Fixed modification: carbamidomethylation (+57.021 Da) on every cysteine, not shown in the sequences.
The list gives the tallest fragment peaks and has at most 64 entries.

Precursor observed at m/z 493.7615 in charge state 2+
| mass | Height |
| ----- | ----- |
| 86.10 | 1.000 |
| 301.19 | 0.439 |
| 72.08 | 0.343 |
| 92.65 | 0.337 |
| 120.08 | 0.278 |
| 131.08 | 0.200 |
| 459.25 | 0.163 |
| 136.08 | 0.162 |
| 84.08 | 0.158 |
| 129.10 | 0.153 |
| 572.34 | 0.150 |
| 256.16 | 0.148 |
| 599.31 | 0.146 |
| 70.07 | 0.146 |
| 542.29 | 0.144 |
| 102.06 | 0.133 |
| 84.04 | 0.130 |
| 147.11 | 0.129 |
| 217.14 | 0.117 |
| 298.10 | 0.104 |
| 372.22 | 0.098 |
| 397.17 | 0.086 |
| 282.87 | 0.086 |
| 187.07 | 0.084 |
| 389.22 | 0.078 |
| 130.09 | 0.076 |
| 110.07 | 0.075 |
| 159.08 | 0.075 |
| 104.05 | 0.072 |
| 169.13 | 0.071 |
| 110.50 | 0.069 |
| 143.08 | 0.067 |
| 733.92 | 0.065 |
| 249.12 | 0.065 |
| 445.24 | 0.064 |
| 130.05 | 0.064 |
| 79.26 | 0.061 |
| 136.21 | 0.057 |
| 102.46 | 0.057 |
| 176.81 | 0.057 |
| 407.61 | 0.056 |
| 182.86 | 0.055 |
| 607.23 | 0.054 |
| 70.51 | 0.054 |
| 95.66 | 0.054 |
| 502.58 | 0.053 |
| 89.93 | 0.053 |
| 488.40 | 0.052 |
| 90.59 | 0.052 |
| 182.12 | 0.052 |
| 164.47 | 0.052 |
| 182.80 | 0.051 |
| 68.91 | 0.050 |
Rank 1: AAIMGPPGSGK selected as M+1 90%
Molecular formula: C42H72N12O13S; Bond coverage: 6 of 10; Precursor neutral mass: 985.508 Da (M+1 peak); Residues whose order the peaks leave open: P7-G10
Annotated peaks:
  70.07 immonium P
  84.08 immonium K-NH3
  86.10 immonium L/I
  104.05 immonium M
  129.10 y1-H2O
  130.09 y1-NH3
  143.08 b2
  147.11 y1
  256.16 b3
  445.24 y5
  542.29 y6
  599.31 y7

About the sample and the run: Taxon: Sparus aurata. The proteins underwent trypsin digestion. Note that the instrument was Q Exactive.